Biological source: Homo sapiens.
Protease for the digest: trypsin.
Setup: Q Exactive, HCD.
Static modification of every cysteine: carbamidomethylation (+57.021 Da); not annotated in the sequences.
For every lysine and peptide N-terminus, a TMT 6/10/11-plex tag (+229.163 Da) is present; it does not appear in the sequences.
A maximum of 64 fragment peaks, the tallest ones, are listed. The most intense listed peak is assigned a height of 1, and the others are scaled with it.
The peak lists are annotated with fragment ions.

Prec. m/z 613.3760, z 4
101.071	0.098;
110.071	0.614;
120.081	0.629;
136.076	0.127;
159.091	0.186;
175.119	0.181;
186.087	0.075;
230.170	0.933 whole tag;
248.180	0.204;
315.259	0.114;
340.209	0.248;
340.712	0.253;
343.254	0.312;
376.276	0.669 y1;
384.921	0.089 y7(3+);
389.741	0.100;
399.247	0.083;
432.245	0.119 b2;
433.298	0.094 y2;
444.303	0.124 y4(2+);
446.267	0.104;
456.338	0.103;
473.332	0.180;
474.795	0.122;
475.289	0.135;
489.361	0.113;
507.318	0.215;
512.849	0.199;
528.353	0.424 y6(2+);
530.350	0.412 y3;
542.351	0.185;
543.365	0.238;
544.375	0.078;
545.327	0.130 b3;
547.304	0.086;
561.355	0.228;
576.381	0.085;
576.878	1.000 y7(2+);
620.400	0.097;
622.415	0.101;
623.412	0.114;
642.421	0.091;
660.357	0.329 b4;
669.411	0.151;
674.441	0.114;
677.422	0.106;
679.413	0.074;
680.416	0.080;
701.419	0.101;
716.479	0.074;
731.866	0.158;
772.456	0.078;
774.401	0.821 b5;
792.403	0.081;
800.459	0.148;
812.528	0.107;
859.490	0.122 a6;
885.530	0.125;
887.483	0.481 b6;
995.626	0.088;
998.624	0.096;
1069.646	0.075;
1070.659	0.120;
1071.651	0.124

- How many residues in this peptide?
  17 residues long.

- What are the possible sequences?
  MALDNLLANLPPAKPGK (99%)

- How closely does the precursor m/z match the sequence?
  +2.0 ppm, based on a calculated m/z of 613.3748.

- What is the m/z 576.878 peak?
  The annotation at m/z 576.878 is y7(2+), which stands for the last 7 residues (PPAKPGK), charge 2+.